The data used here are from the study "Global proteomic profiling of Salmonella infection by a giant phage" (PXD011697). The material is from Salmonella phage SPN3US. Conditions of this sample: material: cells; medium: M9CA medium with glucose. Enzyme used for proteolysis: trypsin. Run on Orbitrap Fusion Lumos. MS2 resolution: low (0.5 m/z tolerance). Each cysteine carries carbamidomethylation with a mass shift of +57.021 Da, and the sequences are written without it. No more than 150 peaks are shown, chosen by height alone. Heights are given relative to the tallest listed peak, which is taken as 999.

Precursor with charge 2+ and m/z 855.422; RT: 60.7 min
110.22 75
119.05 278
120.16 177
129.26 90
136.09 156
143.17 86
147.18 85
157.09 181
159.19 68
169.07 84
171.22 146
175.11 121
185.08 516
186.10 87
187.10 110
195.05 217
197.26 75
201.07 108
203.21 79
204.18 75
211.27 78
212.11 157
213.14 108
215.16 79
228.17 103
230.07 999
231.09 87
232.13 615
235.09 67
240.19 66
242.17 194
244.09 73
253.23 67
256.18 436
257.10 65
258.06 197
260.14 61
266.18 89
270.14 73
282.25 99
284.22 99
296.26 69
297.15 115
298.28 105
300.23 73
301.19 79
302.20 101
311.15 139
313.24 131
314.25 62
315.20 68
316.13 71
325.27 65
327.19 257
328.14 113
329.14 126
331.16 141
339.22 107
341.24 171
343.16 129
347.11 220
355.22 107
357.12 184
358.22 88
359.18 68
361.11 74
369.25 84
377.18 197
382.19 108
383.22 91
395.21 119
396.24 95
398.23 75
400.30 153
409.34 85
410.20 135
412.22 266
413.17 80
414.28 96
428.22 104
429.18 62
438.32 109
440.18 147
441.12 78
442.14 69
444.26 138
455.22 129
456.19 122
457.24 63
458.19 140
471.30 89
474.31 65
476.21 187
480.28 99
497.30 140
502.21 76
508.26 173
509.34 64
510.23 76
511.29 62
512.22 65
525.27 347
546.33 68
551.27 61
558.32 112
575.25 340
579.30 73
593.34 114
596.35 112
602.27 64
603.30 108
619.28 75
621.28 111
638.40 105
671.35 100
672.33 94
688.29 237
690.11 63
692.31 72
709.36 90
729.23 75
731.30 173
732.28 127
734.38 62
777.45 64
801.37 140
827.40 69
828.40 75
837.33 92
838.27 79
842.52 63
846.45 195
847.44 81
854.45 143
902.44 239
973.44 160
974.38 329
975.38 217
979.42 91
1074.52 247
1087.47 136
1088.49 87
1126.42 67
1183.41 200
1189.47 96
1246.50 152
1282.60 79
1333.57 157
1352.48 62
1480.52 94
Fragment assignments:
- 230.07: b2
- 232.13: y2
- 575.25: y5
- 1074.52: y10
- 902.44: y8
- 688.29: y6
- 347.11: y3
- 377.18: b3
- 846.45: parent-H2O++
- 476.21: y4
- 157.09: y1-H2O
- 973.44: y9
- 1333.57: y13
- 212.11: b2-H2O
- 1246.50: y12
- 458.19: y4-H2O
- 801.37: y7
- 329.14: y3-H2O
- 175.11: y1
- 1189.47: y11
- 709.36: a7
- 215.16: y2-NH3
- 619.28: b6-NH3
Peptide matches: {"TQFSGDTATLLVEN[Deamidated]GR": "secure"}
Mods: deamidation on N14; Theoretical neutral mass: 1708.8268 Da; Residues the ladder does not order: T1-Q2